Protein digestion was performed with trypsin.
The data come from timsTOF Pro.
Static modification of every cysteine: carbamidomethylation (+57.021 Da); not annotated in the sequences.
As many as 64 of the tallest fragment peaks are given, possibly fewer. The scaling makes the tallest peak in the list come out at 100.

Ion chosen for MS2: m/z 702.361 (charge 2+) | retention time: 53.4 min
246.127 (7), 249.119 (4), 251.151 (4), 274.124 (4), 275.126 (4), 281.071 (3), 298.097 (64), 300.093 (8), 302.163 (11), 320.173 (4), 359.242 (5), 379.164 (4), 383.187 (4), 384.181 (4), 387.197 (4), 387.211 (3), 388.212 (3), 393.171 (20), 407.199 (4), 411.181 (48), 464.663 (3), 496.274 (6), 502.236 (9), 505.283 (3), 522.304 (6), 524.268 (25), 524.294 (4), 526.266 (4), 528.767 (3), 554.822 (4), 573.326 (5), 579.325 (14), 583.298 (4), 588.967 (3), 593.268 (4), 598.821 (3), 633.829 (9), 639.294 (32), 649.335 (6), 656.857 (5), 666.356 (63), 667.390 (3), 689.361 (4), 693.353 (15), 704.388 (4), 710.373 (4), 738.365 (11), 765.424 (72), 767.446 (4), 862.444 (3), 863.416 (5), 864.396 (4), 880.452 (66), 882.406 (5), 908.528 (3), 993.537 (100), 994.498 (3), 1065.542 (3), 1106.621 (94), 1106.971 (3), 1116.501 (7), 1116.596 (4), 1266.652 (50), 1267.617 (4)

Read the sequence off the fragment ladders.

Precursor at m/z 702.361 and 2+, hence neutral mass 1402.707 Da.

Take water plus a proton (19.018) as the start and read the y series from the C-terminus:
y ion 359.242: +340.224 = unidentified residues
y ion 522.304: +163.062 = Y
y ion 579.325: +57.021 = G
y ion 666.356: +87.031 = S
y ion 765.424: +99.068 = V
y ion 880.452: +115.028 = D
y ion 993.537: +113.085 = L/I
y ion 1106.621: +113.084 = L/I
y ion 1266.652: +160.031 = C(+57.02)
MH+ - last y ion: 137.06 = H

In the b series, reading runs from the N-terminus and begins at a proton (1.007):
b2 298.097: +297.090 = a gap, perhaps C(+57.02) + H
b3 411.181: +113.084 = L/I
b4 524.268: +113.087 = L/I
b5 639.294: +115.026 = D
b6 738.365: +99.071 = V

Sequence with mass gaps: HCLLDVSGY[340.224]. L = Leu or Ile.

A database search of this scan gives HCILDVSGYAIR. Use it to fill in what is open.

The gap of 340.224 is AIR, calculated 340.222.
Total: 1402.703 Da calculated, 1402.707 Da from the precursor.

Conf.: 99%
Explained peaks:
| m/z | ion |
|---|---|
| 359.24 | y3 +AIR |
| 522.30 | y4 +Y |
| 579.33 | y5 +G |
| 666.36 | y6 +S |
| 765.42 | y7 +V |
| 880.45 | y8 +D |
| 993.54 | y9 +L |
| 1106.62 | y10 +I |
| 1266.65 | y11 +C |
| 633.83 | y11(2+) |
| 298.10 | b2 +HC |
| 411.18 | b3 +I |
| 524.27 | b4 +L |
| 639.29 | b5 +D |
| 738.37 | b6 +V |
| 505.28 | y4-NH3 |
| 649.34 | y6-NH3 |
| 862.44 | y8-H2O |
| 393.17 | b3-H2O |
| 864.40 | b8-H2O |
| 383.19 | a3 |
| 496.27 | a4 |
| 693.35 | prec-H2O(2+) |
| 246.13 | CI-CO internal |
| 274.12 | CI internal |
| 379.16 | SGYA internal |
| 502.24 | CILD internal |